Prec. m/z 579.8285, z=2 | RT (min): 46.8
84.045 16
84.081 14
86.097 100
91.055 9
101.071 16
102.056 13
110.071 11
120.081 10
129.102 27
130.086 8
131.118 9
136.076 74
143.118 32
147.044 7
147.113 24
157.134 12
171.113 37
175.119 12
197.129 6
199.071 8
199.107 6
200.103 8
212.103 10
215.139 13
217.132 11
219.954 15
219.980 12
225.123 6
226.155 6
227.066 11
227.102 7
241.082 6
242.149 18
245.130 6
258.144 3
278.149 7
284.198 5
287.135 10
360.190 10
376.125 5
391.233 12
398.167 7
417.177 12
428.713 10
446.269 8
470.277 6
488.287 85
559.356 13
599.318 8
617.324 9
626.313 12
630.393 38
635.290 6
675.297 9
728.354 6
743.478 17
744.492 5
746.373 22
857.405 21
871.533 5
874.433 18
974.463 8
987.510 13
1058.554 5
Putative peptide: ESAQIALTVAR
Match probability: 99%
Elemental formula: C49H87N15O17 | Calculated mass: 1157.6404 Da | Precursor error: +1.7 ppm | Share of listed intensity explained: 27% | Backbone bonds with an ion: 6 of 10 | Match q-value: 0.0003 | Taxon: Drosophila melanogaster | Observed mass: 1157.642 Da | Stretches of unproven order: E1-A3, T8-A10
Assignments:
mz,ion
84.045,imm E-H2O
86.097,imm L/I
101.071,imm Q
102.056,a1
175.119,y1
199.071,b2-H2O
287.135,int SAQ
398.167,b4-H2O
446.269,y4
559.356,y5
630.393,y6
743.478,y7
871.533,y8
Likely interfering peptide: VALQEEPPFK/2 at m/z 579.31, with y1 147.113, b2 171.113, b3 284.198, y3 391.233, y4 488.287, y6 746.373, y7 874.433, y8 987.510, y9 1058.554

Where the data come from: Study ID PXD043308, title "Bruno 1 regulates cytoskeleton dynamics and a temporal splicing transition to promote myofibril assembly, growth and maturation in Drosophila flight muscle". Biological source: Drosophila melanogaster. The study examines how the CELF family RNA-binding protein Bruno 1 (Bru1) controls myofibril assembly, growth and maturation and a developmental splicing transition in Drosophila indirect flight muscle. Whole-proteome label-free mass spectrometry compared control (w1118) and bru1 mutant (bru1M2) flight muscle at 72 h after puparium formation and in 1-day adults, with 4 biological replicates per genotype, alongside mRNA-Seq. Experimental condition: material: flight muscle. Protein digestion was performed with trypsin. How were the spectra acquired? On Q Exactive HF, using HCD.